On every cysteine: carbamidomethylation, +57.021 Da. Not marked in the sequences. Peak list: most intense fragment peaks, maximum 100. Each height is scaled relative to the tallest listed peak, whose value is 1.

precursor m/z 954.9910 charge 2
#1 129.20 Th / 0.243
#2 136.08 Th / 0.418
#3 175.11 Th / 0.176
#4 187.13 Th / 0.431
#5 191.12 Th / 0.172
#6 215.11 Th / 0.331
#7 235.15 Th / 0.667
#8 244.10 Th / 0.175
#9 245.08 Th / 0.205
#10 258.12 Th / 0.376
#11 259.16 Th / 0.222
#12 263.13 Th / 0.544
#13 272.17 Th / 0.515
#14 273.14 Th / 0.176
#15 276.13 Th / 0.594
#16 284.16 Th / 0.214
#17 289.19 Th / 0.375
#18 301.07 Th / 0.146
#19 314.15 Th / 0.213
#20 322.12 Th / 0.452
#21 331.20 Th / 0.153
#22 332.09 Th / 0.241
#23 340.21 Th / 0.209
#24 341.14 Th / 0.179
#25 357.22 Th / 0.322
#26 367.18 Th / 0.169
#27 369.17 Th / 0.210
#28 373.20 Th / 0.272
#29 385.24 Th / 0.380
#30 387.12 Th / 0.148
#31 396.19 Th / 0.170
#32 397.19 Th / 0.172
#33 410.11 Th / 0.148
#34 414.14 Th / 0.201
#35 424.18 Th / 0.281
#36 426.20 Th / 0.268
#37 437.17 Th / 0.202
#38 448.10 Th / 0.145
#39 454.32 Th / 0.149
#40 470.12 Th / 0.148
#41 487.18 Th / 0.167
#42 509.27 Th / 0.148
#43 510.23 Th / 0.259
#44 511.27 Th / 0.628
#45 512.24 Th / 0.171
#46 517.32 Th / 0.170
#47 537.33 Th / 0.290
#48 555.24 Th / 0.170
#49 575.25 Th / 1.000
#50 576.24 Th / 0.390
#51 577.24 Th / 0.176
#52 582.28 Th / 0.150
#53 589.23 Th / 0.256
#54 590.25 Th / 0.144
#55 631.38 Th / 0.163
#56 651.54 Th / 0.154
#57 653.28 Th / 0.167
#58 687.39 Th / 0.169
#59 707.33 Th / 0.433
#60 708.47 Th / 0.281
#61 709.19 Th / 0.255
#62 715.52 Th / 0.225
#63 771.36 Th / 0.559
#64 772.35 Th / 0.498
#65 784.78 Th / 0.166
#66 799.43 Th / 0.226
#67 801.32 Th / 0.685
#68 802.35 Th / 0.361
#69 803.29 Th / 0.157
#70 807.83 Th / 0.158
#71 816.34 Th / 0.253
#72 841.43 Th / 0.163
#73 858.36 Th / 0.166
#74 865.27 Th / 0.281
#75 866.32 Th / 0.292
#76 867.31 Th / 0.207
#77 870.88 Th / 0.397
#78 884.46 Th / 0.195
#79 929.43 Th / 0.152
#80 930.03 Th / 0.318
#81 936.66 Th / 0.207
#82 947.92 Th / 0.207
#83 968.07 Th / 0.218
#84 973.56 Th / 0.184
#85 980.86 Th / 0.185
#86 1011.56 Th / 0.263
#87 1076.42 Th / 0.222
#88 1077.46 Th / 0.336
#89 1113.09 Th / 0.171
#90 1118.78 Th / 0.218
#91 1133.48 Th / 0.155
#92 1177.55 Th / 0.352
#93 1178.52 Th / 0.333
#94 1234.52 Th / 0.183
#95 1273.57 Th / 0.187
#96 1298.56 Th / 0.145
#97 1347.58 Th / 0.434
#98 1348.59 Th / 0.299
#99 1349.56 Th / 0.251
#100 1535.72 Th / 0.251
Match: TIGLLGLTFKPDTDDM(ox)R (90%)
PTMs: oxidation on M16
Chemical formula: C83H137N21O28S
Matched intensity: 15%
Bond coverage: 9 of 16
Taxon: Trichodesmium erythraeum
Order not fixed by the main ion series: T1-I2, L5-G6, L7-K10, P11-D12, T13-D14
Fragment ions:
* 175.11 = y1
* 187.13 = a2
* 215.11 = b2
* 244.10 = a3
* 272.17 = b3
* 322.12 = y2
* 357.22 = a4
* 367.18 = b4-H2O
* 385.24 = b4
* 437.17 = y3
* 537.33 = b6-H2O
* 555.24 = b6
* 653.28 = y5
* 865.27 = y7

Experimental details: Source species: Trichodesmium erythraeum IMS101. The sample: strain: IMS101. Digestion: trypsin. The spectra were recorded on Orbitrap Fusion. Fragments were measured at unit resolution, so match them within 0.5 m/z.